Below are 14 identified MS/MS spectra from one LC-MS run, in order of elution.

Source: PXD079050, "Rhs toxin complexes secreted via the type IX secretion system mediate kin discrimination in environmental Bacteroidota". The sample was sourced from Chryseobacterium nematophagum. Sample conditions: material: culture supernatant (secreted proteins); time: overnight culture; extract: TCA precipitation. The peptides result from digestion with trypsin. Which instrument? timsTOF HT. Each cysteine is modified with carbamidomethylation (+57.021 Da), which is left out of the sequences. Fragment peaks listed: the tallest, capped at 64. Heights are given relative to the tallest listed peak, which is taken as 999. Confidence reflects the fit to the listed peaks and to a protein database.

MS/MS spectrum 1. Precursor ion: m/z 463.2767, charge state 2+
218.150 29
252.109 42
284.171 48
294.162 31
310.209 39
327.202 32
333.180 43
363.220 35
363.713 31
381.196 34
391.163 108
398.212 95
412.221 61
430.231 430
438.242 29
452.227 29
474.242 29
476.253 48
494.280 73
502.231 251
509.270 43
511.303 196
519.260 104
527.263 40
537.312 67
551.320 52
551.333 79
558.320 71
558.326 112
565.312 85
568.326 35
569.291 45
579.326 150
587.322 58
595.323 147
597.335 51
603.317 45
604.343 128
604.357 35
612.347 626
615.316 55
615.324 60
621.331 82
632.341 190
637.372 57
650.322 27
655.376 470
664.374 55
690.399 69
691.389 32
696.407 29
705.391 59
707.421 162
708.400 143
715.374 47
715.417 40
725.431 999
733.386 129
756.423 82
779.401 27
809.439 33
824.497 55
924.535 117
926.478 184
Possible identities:
* TVITINHK (secure, 99%)
Elemental formula: C41H72N12O12
Source protein: Histidine kinase (D1632_11635, A0A3M7L8E5)
Fragment matches:
218.150 29 unassigned
252.109 42 unassigned
284.171 48 y_2
294.162 31 unassigned
310.209 39 unassigned
327.202 32 unassigned
333.180 43 unassigned
363.220 35 y_6++
363.713 31 unassigned
381.196 34 unassigned
391.163 108 unassigned
398.212 95 y_3
412.221 61 unassigned
430.231 430 unassigned
438.242 29 unassigned
452.227 29 unassigned
474.242 29 unassigned
476.253 48 unassigned
494.280 73 y_4-NH3
502.231 251 unassigned
509.270 43 unassigned
511.303 196 y_4
519.260 104 unassigned
527.263 40 unassigned
537.312 67 unassigned
551.320 52 unassigned
551.333 79 unassigned
558.320 71 unassigned
558.326 112 unassigned
565.312 85 unassigned
568.326 35 unassigned
569.291 45 unassigned
579.326 150 unassigned
587.322 58 unassigned
595.323 147 y_5-NH3
597.335 51 unassigned
603.317 45 unassigned
604.343 128 unassigned
604.357 35 unassigned
612.347 626 y_5
615.316 55 unassigned
615.324 60 unassigned
621.331 82 unassigned
632.341 190 unassigned
637.372 57 unassigned
650.322 27 unassigned
655.376 470 unassigned
664.374 55 unassigned
690.399 69 unassigned
691.389 32 unassigned
696.407 29 unassigned
705.391 59 unassigned
707.421 162 y_6-H2O
708.400 143 y_6-NH3
715.374 47 unassigned
715.417 40 unassigned
725.431 999 y_6
733.386 129 unassigned
756.423 82 unassigned
779.401 27 unassigned
809.439 33 unassigned
824.497 55 y_7
924.535 117 unassigned
926.478 184 unassigned
Probable second peptide in the scan: KFENITPKPDAK, charge 3, m/z 463.26; its peaks: 218.150 = y_2; 333.180 = y_3; 430.231 = y_4; 558.326 = y_5; 632.341 = b_5; 655.376 = y_6; 733.386 = b_6; 756.423 = y_7

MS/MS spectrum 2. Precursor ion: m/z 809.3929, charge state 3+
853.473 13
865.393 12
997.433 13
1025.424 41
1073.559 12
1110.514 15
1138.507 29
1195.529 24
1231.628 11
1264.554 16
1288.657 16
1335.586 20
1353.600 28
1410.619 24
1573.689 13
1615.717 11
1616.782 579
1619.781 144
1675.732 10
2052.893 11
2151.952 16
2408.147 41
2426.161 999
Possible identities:
* VGGDRDAHGCIGSAGYTYSQVKK (probable, 90%)
Elemental formula: C102H160N32O35S
Fragment matches:
853.473 13 y_7
865.393 12 b_9
997.433 13 a_10
1025.424 41 b_10
1073.559 12 y_9
1110.514 15 a_11
1138.507 29 b_11
1195.529 24 b_12
1231.628 11 y_11
1264.554 16 b_13-H2O
1288.657 16 y_12
1335.586 20 b_14-H2O
1353.600 28 b_14
1410.619 24 b_15
1573.689 13 b_16
1615.717 11 unassigned
1616.782 579 unassigned
1619.781 144 unassigned
1675.732 10 unassigned
2052.893 11 b_20
2151.952 16 b_21
2408.147 41 unassigned
2426.161 999 precursor

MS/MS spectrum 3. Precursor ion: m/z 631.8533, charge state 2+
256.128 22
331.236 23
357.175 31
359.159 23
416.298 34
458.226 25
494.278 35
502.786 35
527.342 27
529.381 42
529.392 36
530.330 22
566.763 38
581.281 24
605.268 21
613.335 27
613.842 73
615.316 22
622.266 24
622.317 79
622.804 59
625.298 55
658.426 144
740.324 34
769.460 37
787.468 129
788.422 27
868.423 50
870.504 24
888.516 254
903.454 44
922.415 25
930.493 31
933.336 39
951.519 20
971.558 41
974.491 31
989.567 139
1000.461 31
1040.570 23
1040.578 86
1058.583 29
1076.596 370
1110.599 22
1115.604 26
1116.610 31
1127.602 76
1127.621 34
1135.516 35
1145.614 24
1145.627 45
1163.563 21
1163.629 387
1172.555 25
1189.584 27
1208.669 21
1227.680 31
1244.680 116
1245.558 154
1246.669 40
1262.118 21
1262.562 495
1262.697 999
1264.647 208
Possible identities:
* VSSTTEEILRK (secure, 99%)
Elemental formula: C53H95N15O20
Fragment matches:
256.128 22 b_3-H2O
331.236 23 unassigned
357.175 31 b_4-H2O
359.159 23 unassigned
416.298 34 y_3
458.226 25 b_5-H2O
494.278 35 unassigned
502.786 35 unassigned
527.342 27 unassigned
529.381 42 y_4
529.392 36 unassigned
530.330 22 unassigned
566.763 38 unassigned
581.281 24 unassigned
605.268 21 unassigned
613.335 27 unassigned
613.842 73 unassigned
615.316 22 unassigned
622.266 24 unassigned
622.317 79 unassigned
622.804 59 unassigned
625.298 55 unassigned
658.426 144 y_5
740.324 34 unassigned
769.460 37 y_6-H2O
787.468 129 y_6
788.422 27 unassigned
868.423 50 unassigned
870.504 24 y_7-H2O
888.516 254 y_7
903.454 44 unassigned
922.415 25 unassigned
930.493 31 unassigned
933.336 39 unassigned
951.519 20 unassigned
971.558 41 y_8-H2O
974.491 31 unassigned
989.567 139 y_8
1000.461 31 unassigned
1040.570 23 unassigned
1040.578 86 unassigned
1058.583 29 y_9-H2O
1076.596 370 y_9
1110.599 22 unassigned
1115.604 26 unassigned
1116.610 31 unassigned
1127.602 76 unassigned
1127.621 34 unassigned
1135.516 35 unassigned
1145.614 24 y_10-H2O
1145.627 45 unassigned
1163.563 21 unassigned
1163.629 387 y_10
1172.555 25 unassigned
1189.584 27 unassigned
1208.669 21 unassigned
1227.680 31 unassigned
1244.680 116 unassigned
1245.558 154 unassigned
1246.669 40 unassigned
1262.118 21 unassigned
1262.562 495 unassigned
1262.697 999 precursor
1264.647 208 unassigned

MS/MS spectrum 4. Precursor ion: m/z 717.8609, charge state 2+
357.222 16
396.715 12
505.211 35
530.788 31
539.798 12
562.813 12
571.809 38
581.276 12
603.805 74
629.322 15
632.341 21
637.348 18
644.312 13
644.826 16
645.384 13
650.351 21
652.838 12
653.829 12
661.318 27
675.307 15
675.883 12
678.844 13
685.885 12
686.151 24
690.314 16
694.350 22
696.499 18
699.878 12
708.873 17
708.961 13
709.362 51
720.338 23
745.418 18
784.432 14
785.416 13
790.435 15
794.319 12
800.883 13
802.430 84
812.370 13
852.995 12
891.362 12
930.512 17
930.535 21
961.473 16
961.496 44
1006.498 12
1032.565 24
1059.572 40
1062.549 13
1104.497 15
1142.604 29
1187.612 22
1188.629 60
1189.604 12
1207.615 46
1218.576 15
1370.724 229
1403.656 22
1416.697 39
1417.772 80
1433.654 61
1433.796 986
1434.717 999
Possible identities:
* IDM(ox)EKGEGLDLAK (probable, 90%)
Elemental formula: C60H103N15O23S
Source protein: Thioredoxin family protein (D1632_08000, A0A3M7LBY7)
Fragment matches:
357.222 16 unassigned
396.715 12 unassigned
505.211 35 unassigned
530.788 31 unassigned
539.798 12 unassigned
562.813 12 unassigned
571.809 38 y_11-CH4SO++
581.276 12 unassigned
603.805 74 y_11++
629.322 15 y_12-CH4SO++
632.341 21 unassigned
637.348 18 unassigned
644.312 13 unassigned
644.826 16 unassigned
645.384 13 unassigned
650.351 21 unassigned
652.838 12 unassigned
653.829 12 unassigned
661.318 27 y_12++
675.307 15 unassigned
675.883 12 unassigned
678.844 13 unassigned
685.885 12 unassigned
686.151 24 unassigned
690.314 16 b_6
694.350 22 unassigned
696.499 18 unassigned
699.878 12 unassigned
708.873 17 unassigned
708.961 13 unassigned
709.362 51 unassigned
720.338 23 unassigned
745.418 18 y_7
784.432 14 y_8-H2O
785.416 13 y_8-NH3
790.435 15 unassigned
794.319 12 unassigned
800.883 13 unassigned
802.430 84 y_8
812.370 13 unassigned
852.995 12 unassigned
891.362 12 unassigned
930.512 17 unassigned
930.535 21 y_9
961.473 16 unassigned
961.496 44 unassigned
1006.498 12 unassigned
1032.565 24 unassigned
1059.572 40 y_10
1062.549 13 unassigned
1104.497 15 b_10
1142.604 29 y_11-CH4SO
1187.612 22 unassigned
1188.629 60 unassigned
1189.604 12 unassigned
1207.615 46 unassigned
1218.576 15 unassigned
1370.724 229 unassigned
1403.656 22 unassigned
1416.697 39 unassigned
1417.772 80 unassigned
1433.654 61 unassigned
1433.796 986 unassigned
1434.717 999 precursor

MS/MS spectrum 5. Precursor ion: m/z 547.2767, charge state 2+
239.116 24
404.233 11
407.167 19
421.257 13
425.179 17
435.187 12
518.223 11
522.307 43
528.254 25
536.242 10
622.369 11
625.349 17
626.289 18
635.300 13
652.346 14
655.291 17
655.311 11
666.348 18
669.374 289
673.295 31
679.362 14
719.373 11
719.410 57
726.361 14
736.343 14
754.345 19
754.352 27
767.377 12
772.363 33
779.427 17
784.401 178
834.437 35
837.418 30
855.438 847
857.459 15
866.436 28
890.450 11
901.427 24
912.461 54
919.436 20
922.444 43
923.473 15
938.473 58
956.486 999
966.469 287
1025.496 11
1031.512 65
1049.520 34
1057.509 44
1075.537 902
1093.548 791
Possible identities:
* HTADFTVFR (secure, 99%)
Elemental formula: C50H72N14O14
Fragment matches:
239.116 24 b_2
404.233 11 y_3-NH3
407.167 19 b_4-H2O
421.257 13 y_3
425.179 17 b_4
435.187 12 int(TADF)
518.223 11 unassigned
522.307 43 y_4
528.254 25 unassigned
536.242 10 unassigned
622.369 11 unassigned
625.349 17 unassigned
626.289 18 unassigned
635.300 13 unassigned
652.346 14 y_5-NH3
655.291 17 b_6-H2O
655.311 11 unassigned
666.348 18 unassigned
669.374 289 y_5
673.295 31 b_6
679.362 14 unassigned
719.373 11 unassigned
719.410 57 unassigned
726.361 14 unassigned
736.343 14 unassigned
754.345 19 unassigned
754.352 27 b_7-H2O
767.377 12 y_6-NH3
772.363 33 b_7
779.427 17 unassigned
784.401 178 y_6
834.437 35 unassigned
837.418 30 unassigned
855.438 847 y_7
857.459 15 unassigned
866.436 28 unassigned
890.450 11 unassigned
901.427 24 b_8-H2O
912.461 54 unassigned
919.436 20 b_8
922.444 43 unassigned
923.473 15 unassigned
938.473 58 y_8-H2O
956.486 999 y_8
966.469 287 unassigned
1025.496 11 unassigned
1031.512 65 unassigned
1049.520 34 unassigned
1057.509 44 unassigned
1075.537 902 unassigned
1093.548 791 precursor

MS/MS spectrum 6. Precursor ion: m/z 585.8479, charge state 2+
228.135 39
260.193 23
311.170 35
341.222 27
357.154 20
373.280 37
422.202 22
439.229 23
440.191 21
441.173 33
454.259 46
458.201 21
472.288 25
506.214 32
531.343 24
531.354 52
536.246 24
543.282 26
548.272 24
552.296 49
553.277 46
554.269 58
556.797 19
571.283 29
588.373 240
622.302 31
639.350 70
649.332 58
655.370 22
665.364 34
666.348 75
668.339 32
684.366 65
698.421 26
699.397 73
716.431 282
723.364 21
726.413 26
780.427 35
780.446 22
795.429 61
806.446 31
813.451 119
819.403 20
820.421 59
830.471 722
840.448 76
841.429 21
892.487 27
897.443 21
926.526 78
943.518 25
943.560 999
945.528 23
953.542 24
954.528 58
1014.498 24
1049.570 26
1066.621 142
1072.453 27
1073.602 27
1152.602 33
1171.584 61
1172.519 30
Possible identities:
* NIINQGGTILK (secure, 99%)
Elemental formula: C51H91N15O16
Source protein: ATP-dependent 6-phosphofructokinase (pfkA, A0A3M7L7P1)
Fragment matches:
228.135 39 b_2
260.193 23 y_2
311.170 35 unassigned
341.222 27 b_3
357.154 20 int(NQGG)
373.280 37 y_3
422.202 22 unassigned
439.229 23 unassigned
440.191 21 unassigned
441.173 33 unassigned
454.259 46 unassigned
458.201 21 unassigned
472.288 25 y_9++
506.214 32 unassigned
531.343 24 unassigned
531.354 52 y_5
536.246 24 unassigned
543.282 26 unassigned
548.272 24 unassigned
552.296 49 unassigned
553.277 46 unassigned
554.269 58 unassigned
556.797 19 unassigned
571.283 29 unassigned
588.373 240 y_6
622.302 31 unassigned
639.350 70 unassigned
649.332 58 unassigned
655.370 22 unassigned
665.364 34 unassigned
666.348 75 unassigned
668.339 32 unassigned
684.366 65 unassigned
698.421 26 y_7-H2O
699.397 73 y_7-NH3
716.431 282 y_7
723.364 21 unassigned
726.413 26 unassigned
780.427 35 unassigned
780.446 22 unassigned
795.429 61 unassigned
806.446 31 unassigned
813.451 119 y_8-NH3
819.403 20 unassigned
820.421 59 unassigned
830.471 722 y_8
840.448 76 unassigned
841.429 21 unassigned
892.487 27 unassigned
897.443 21 unassigned
926.526 78 y_9-NH3
943.518 25 unassigned
943.560 999 y_9
945.528 23 unassigned
953.542 24 unassigned
954.528 58 unassigned
1014.498 24 unassigned
1049.570 26 unassigned
1066.621 142 unassigned
1072.453 27 unassigned
1073.602 27 unassigned
1152.602 33 unassigned
1171.584 61 unassigned
1172.519 30 unassigned

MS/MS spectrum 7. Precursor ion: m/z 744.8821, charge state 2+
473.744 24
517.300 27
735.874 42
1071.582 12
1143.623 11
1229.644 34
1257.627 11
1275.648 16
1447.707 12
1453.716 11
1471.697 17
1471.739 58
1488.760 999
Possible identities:
* NVTLDNISDWRR (probable, 90%)
Elemental formula: C63H101N21O21
Fragment matches:
473.744 24 y_7++
517.300 27 y_3
735.874 42 precursor-H2O++
1071.582 12 unassigned
1143.623 11 unassigned
1229.644 34 unassigned
1257.627 11 y_10-H2O
1275.648 16 y_10
1447.707 12 unassigned
1453.716 11 unassigned
1471.697 17 unassigned
1471.739 58 unassigned
1488.760 999 precursor

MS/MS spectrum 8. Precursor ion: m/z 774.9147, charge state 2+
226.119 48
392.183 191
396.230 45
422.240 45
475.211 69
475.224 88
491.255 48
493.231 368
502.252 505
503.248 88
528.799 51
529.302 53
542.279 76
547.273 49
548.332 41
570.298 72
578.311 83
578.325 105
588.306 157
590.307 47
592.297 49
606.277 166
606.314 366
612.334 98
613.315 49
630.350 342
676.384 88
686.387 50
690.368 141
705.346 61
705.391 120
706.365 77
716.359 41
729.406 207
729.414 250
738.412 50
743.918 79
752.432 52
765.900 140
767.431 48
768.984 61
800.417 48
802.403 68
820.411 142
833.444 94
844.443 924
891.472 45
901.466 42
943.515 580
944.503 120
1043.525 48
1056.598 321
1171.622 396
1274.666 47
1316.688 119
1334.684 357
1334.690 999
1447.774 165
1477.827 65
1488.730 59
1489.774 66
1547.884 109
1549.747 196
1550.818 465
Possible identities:
* TLYDLVDVKPEEK (secure, 99%)
Elemental formula: C70H113N15O24
Fragment matches:
226.119 48 unassigned
392.183 191 int(LYD)
396.230 45 unassigned
422.240 45 unassigned
475.211 69 unassigned
475.224 88 b_4-H2O
491.255 48 int(YDLV)
493.231 368 b_4
502.252 505 y_4
503.248 88 unassigned
528.799 51 y_9++
529.302 53 y_9++ iso1
542.279 76 unassigned
547.273 49 unassigned
548.332 41 unassigned
570.298 72 unassigned
578.311 83 unassigned
578.325 105 unassigned
588.306 157 b_5-H2O
590.307 47 unassigned
592.297 49 unassigned
606.277 166 unassigned
606.314 366 b_5
612.334 98 y_5-H2O
613.315 49 y_5-NH3
630.350 342 y_5
676.384 88 unassigned
686.387 50 unassigned
690.368 141 unassigned
705.346 61 unassigned
705.391 120 b_6
706.365 77 unassigned
716.359 41 unassigned
729.406 207 unassigned
729.414 250 y_6
738.412 50 unassigned
743.918 79 unassigned
752.432 52 unassigned
765.900 140 precursor-H2O++
767.431 48 unassigned
768.984 61 unassigned
800.417 48 unassigned
802.403 68 b_7-H2O
820.411 142 b_7
833.444 94 unassigned
844.443 924 y_7
891.472 45 unassigned
901.466 42 b_8-H2O
943.515 580 y_8
944.503 120 unassigned
1043.525 48 unassigned
1056.598 321 y_9
1171.622 396 y_10
1274.666 47 unassigned
1316.688 119 y_11-H2O
1334.684 357 y_11
1334.690 999 unassigned
1447.774 165 y_12
1477.827 65 unassigned
1488.730 59 unassigned
1489.774 66 unassigned
1547.884 109 unassigned
1549.747 196 unassigned
1550.818 465 unassigned

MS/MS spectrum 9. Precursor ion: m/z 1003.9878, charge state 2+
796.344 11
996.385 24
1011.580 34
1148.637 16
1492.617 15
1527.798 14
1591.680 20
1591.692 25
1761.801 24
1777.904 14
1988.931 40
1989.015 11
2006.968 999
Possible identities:
* NDSYTFMHPDNAVVVAVK (probable, 90%)
Elemental formula: C89H135N23O28S
Source protein: Large ribosomal subunit protein bL25 (rplY, A0A3M7TBM1)
Fragment matches:
796.344 11 b_14++
996.385 24 b_8
1011.580 34 y_10
1148.637 16 y_11
1492.617 15 b_13
1527.798 14 y_14
1591.680 20 b_14
1591.692 25 unassigned
1761.801 24 unassigned
1777.904 14 y_16
1988.931 40 unassigned
1989.015 11 unassigned
2006.968 999 precursor

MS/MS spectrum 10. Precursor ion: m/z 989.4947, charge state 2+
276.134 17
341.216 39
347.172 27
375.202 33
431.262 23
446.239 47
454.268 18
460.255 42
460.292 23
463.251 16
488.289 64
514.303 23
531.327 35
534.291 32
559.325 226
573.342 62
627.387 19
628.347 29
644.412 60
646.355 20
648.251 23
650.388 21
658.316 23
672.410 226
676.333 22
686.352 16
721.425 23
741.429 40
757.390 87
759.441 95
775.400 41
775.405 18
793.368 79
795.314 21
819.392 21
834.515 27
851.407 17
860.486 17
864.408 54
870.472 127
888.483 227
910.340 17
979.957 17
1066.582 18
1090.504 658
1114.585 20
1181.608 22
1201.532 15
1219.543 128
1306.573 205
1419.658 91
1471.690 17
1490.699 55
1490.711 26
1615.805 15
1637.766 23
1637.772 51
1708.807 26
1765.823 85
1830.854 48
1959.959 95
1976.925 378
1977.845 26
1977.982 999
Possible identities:
* VIGAFALSEPEAGSDATSQK (secure, 99%)
Elemental formula: C85H136N22O32
Fragment matches:
276.134 17 int(GAF)
341.216 39 b_4
347.172 27 int(GAFA)
375.202 33 unassigned
431.262 23 unassigned
446.239 47 unassigned
454.268 18 unassigned
460.255 42 unassigned
460.292 23 a_5
463.251 16 y_4
488.289 64 b_5
514.303 23 unassigned
531.327 35 a_6
534.291 32 y_5
559.325 226 b_6
573.342 62 unassigned
627.387 19 unassigned
628.347 29 unassigned
644.412 60 a_7
646.355 20 unassigned
648.251 23 unassigned
650.388 21 unassigned
658.316 23 unassigned
672.410 226 b_7
676.333 22 unassigned
686.352 16 unassigned
721.425 23 unassigned
741.429 40 b_8-H2O
757.390 87 unassigned
759.441 95 b_8
775.400 41 unassigned
775.405 18 unassigned
793.368 79 y_8
795.314 21 unassigned
819.392 21 y_16++
834.515 27 unassigned
851.407 17 unassigned
860.486 17 a_9
864.408 54 y_9
870.472 127 b_9-H2O
888.483 227 b_9
910.340 17 unassigned
979.957 17 unassigned
1066.582 18 unassigned
1090.504 658 y_11
1114.585 20 b_11
1181.608 22 unassigned
1201.532 15 y_12-H2O
1219.543 128 y_12
1306.573 205 y_13
1419.658 91 y_14
1471.690 17 unassigned
1490.699 55 y_15
1490.711 26 unassigned
1615.805 15 unassigned
1637.766 23 y_16
1637.772 51 unassigned
1708.807 26 y_17
1765.823 85 y_18
1830.854 48 unassigned
1959.959 95 unassigned
1976.925 378 unassigned
1977.845 26 unassigned
1977.982 999 precursor

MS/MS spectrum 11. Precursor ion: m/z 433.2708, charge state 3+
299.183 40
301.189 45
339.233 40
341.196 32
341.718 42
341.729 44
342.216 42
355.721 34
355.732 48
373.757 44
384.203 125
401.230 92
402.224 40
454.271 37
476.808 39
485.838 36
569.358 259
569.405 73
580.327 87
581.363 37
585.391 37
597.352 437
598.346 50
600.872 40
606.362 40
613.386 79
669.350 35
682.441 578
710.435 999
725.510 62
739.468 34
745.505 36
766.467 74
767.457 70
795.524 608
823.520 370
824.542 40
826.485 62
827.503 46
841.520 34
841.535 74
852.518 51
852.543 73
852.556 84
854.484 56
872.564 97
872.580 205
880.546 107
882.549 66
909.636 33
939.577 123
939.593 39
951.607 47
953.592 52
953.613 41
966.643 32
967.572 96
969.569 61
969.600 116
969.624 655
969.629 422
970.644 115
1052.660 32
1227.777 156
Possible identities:
* ASGIPFRPVLIK (probable, 90%)
Elemental formula: C62H104N16O14
Source protein: Amidophosphoribosyltransferase (purF, A0A3M7LF32)
Fragment matches:
299.183 40 unassigned
301.189 45 unassigned
339.233 40 unassigned
341.196 32 unassigned
341.718 42 unassigned
341.729 44 unassigned
342.216 42 unassigned
355.721 34 unassigned
355.732 48 unassigned
373.757 44 unassigned
384.203 125 unassigned
401.230 92 unassigned
402.224 40 unassigned
454.271 37 unassigned
476.808 39 y_8-NH3++
485.838 36 unassigned
569.358 259 unassigned
569.405 73 y_5
580.327 87 unassigned
581.363 37 unassigned
585.391 37 unassigned
597.352 437 unassigned
598.346 50 unassigned
600.872 40 unassigned
606.362 40 unassigned
613.386 79 unassigned
669.350 35 unassigned
682.441 578 unassigned
710.435 999 unassigned
725.510 62 y_6
739.468 34 unassigned
745.505 36 unassigned
766.467 74 unassigned
767.457 70 unassigned
795.524 608 unassigned
823.520 370 unassigned
824.542 40 unassigned
826.485 62 unassigned
827.503 46 unassigned
841.520 34 unassigned
841.535 74 unassigned
852.518 51 unassigned
852.543 73 unassigned
852.556 84 unassigned
854.484 56 unassigned
872.564 97 y_7
872.580 205 unassigned
880.546 107 unassigned
882.549 66 unassigned
909.636 33 unassigned
939.577 123 unassigned
939.593 39 unassigned
951.607 47 unassigned
953.592 52 unassigned
953.613 41 unassigned
966.643 32 unassigned
967.572 96 unassigned
969.569 61 unassigned
969.600 116 unassigned
969.624 655 y_8
969.629 422 unassigned
970.644 115 unassigned
1052.660 32 unassigned
1227.777 156 unassigned

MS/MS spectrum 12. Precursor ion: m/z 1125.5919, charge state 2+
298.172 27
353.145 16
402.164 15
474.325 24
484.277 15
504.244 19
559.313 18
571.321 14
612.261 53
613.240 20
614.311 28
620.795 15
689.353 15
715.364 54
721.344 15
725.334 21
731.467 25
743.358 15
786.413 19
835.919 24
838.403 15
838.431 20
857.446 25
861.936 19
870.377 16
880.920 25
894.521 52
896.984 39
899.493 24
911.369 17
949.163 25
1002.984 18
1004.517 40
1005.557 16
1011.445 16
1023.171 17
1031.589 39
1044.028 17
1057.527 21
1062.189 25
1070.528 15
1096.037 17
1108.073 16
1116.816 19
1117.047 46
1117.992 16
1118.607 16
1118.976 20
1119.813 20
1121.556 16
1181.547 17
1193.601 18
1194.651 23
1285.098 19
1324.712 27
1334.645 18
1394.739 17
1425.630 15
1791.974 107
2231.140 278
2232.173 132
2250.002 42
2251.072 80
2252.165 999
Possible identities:
* EITDNGILAEYHYSGLLLTK (probable, 90%)
Elemental formula: C102H160N24O33
Fragment matches:
298.172 27 unassigned
353.145 16 unassigned
402.164 15 unassigned
474.325 24 y_4
484.277 15 unassigned
504.244 19 unassigned
559.313 18 unassigned
571.321 14 unassigned
612.261 53 b_6-H2O
613.240 20 b_6-NH3
614.311 28 unassigned
620.795 15 unassigned
689.353 15 y_12-NH3++
715.364 54 a_7
721.344 15 unassigned
725.334 21 b_7-H2O
731.467 25 y_7
743.358 15 b_7
786.413 19 unassigned
835.919 24 unassigned
838.403 15 unassigned
838.431 20 b_8-H2O
857.446 25 unassigned
861.936 19 unassigned
870.377 16 unassigned
880.920 25 unassigned
894.521 52 y_8
896.984 39 unassigned
899.493 24 unassigned
911.369 17 unassigned
949.163 25 unassigned
1002.984 18 unassigned
1004.517 40 y_18++
1005.557 16 unassigned
1011.445 16 unassigned
1023.171 17 unassigned
1031.589 39 y_9
1044.028 17 b_19-NH3++
1057.527 21 unassigned
1062.189 25 unassigned
1070.528 15 unassigned
1096.037 17 unassigned
1108.073 16 unassigned
1116.816 19 unassigned
1117.047 46 unassigned
1117.992 16 unassigned
1118.607 16 unassigned
1118.976 20 unassigned
1119.813 20 unassigned
1121.556 16 unassigned
1181.547 17 unassigned
1193.601 18 unassigned
1194.651 23 y_10
1285.098 19 unassigned
1324.712 27 unassigned
1334.645 18 unassigned
1394.739 17 y_12
1425.630 15 unassigned
1791.974 107 y_16
2231.140 278 unassigned
2232.173 132 unassigned
2250.002 42 unassigned
2251.072 80 unassigned
2252.165 999 unassigned

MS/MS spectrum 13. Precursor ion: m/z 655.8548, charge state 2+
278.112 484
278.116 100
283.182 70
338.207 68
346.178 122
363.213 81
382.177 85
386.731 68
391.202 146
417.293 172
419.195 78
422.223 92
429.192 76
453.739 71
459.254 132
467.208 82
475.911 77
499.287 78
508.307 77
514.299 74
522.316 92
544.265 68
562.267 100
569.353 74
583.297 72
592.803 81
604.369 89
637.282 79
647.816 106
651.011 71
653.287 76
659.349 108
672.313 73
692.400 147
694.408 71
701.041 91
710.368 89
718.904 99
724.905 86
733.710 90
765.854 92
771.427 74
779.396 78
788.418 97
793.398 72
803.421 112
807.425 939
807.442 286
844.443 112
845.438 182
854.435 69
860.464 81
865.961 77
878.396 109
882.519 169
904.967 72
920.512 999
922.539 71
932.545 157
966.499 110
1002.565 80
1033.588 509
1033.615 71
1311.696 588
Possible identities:
* YNLIDFELGVK (probable, 90%)
Elemental formula: C62H95N13O18
Fragment matches:
278.112 484 b_2
278.116 100 unassigned
283.182 70 unassigned
338.207 68 unassigned
346.178 122 unassigned
363.213 81 unassigned
382.177 85 unassigned
386.731 68 unassigned
391.202 146 b_3
417.293 172 unassigned
419.195 78 unassigned
422.223 92 unassigned
429.192 76 unassigned
453.739 71 unassigned
459.254 132 unassigned
467.208 82 unassigned
475.911 77 unassigned
499.287 78 unassigned
508.307 77 unassigned
514.299 74 unassigned
522.316 92 unassigned
544.265 68 unassigned
562.267 100 unassigned
569.353 74 unassigned
583.297 72 unassigned
592.803 81 unassigned
604.369 89 unassigned
637.282 79 unassigned
647.816 106 unassigned
651.011 71 unassigned
653.287 76 unassigned
659.349 108 unassigned
672.313 73 unassigned
692.400 147 y_6
694.408 71 unassigned
701.041 91 unassigned
710.368 89 unassigned
718.904 99 unassigned
724.905 86 unassigned
733.710 90 unassigned
765.854 92 unassigned
771.427 74 unassigned
779.396 78 unassigned
788.418 97 unassigned
793.398 72 unassigned
803.421 112 unassigned
807.425 939 y_7
807.442 286 unassigned
844.443 112 unassigned
845.438 182 unassigned
854.435 69 unassigned
860.464 81 unassigned
865.961 77 unassigned
878.396 109 b_7-NH3
882.519 169 unassigned
904.967 72 unassigned
920.512 999 y_8
922.539 71 unassigned
932.545 157 unassigned
966.499 110 unassigned
1002.565 80 unassigned
1033.588 509 y_9
1033.615 71 unassigned
1311.696 588 unassigned

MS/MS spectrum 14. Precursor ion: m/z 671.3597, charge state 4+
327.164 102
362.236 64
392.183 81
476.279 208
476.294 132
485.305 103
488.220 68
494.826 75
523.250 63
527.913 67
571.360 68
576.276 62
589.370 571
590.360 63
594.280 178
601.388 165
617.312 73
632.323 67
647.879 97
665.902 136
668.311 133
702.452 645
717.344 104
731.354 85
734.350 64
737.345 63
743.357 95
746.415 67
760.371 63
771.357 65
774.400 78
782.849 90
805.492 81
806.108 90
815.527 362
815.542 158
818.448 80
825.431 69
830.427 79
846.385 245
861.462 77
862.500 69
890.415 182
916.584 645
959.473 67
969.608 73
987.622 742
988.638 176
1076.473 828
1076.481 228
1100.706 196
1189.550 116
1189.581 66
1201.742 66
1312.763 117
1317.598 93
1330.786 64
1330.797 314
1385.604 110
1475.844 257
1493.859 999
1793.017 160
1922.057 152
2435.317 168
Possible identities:
* TEESKSVEADLYETLATLLLNSKK (secure, 99%)
Elemental formula: C117H196N28O43
Fragment matches:
327.164 102 unassigned
362.236 64 y_3
392.183 81 int(DLY)
476.279 208 y_4
476.294 132 unassigned
485.305 103 y_9-H2O++
488.220 68 unassigned
494.826 75 unassigned
523.250 63 unassigned
527.913 67 unassigned
571.360 68 y_5-H2O
576.276 62 unassigned
589.370 571 y_5
590.360 63 unassigned
594.280 178 unassigned
601.388 165 y_11++
617.312 73 unassigned
632.323 67 unassigned
647.879 97 unassigned
665.902 136 y_12++
668.311 133 b_12-NH3++
702.452 645 y_6
717.344 104 unassigned
731.354 85 unassigned
734.350 64 unassigned
737.345 63 unassigned
743.357 95 b_7-H2O
746.415 67 unassigned
760.371 63 unassigned
771.357 65 unassigned
774.400 78 unassigned
782.849 90 b_14-H2O++
805.492 81 unassigned
806.108 90 unassigned
815.527 362 unassigned
815.542 158 y_7
818.448 80 unassigned
825.431 69 unassigned
830.427 79 unassigned
846.385 245 unassigned
861.462 77 unassigned
862.500 69 unassigned
890.415 182 b_8
916.584 645 y_8
959.473 67 unassigned
969.608 73 y_9-H2O
987.622 742 y_9
988.638 176 unassigned
1076.473 828 b_10
1076.481 228 unassigned
1100.706 196 y_10
1189.550 116 b_11
1189.581 66 unassigned
1201.742 66 y_11
1312.763 117 y_12-H2O
1317.598 93 unassigned
1330.786 64 unassigned
1330.797 314 y_12
1385.604 110 unassigned
1475.844 257 y_13-H2O
1493.859 999 y_13
1793.017 160 y_16
1922.057 152 y_17
2435.317 168 y_22-NH3